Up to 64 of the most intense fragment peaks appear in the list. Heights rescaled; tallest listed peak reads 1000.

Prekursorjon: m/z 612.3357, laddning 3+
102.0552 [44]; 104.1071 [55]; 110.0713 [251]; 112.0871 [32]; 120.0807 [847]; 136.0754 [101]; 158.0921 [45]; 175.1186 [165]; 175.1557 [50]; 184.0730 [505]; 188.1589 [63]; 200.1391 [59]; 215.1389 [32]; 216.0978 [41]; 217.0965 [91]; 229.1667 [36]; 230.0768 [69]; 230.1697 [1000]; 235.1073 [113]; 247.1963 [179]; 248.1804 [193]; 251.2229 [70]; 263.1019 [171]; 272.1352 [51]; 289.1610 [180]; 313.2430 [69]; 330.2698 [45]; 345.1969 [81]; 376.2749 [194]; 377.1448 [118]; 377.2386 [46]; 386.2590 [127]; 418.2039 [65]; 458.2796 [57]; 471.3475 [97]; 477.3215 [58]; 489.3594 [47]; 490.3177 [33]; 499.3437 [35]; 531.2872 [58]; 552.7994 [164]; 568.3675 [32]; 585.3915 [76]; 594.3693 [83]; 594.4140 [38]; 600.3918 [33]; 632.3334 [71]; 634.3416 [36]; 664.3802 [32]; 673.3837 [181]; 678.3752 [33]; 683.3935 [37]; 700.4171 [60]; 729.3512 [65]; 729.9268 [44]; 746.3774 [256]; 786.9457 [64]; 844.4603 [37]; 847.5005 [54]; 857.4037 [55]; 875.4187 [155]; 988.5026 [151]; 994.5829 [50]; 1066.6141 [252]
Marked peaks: y1 +R (175.1186); y2 +N (289.1610); y3 +E (418.2039); y4 +I (531.2872); y5 +T (632.3334); y6 +N (746.3774); y7 +E (875.4187); y8 +L (988.5026); y9++ +K[+229.1629] (673.3837); y10++ +I (729.9268); y11++ +N (786.9457); y12++ +D (844.4603); b2 +FD (263.1019); b3 +N (377.1448); y1-NH3 (158.0921); y2-NH3 (272.1352); y6-NH3 (729.3512); y7-H2O (857.4037); y9-H2O++ (664.3802); a2 (235.1073); internal NIK[+229.1629] (585.3915); internal K[+229.1629]LE (600.3918); internal DNIK[+229.1629] (700.4171); imm. E (102.0552); imm. R-NH3 (112.0871); imm. F (120.0807); intact tag (230.1697)
Suggested sequence: FDNIK[+229.1629]LENTIENR - 99%
Modifications: a TMT 6/10/11-plex tag on K5; Molecular formula: C77[13C]4H132N21[15N]O26; Theoretical neutral mass: 1833.9788 Da; Error: +3.5 ppm; Share of listed intensity explained: 55%; Backbone bonds with an ion: 12 of 12; Measured neutral mass: 1833.985 Da

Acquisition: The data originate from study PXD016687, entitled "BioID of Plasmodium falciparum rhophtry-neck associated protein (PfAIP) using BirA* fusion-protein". The sample was sourced from Plasmodium falciparum. Experimental condition: material: schizont-infected erythrocytes; genotype: PfAIP-2xFKBP-GFP with mCherry-FRB-BirA* ligase; extract: streptavidin enrichment of biotinylated proteins; method: TMT labelling, nanoLC-MS/MS Q Exactive Plus, positive DDA; mixed samples: rapalog-treated and untreated. Digestion: trypsin.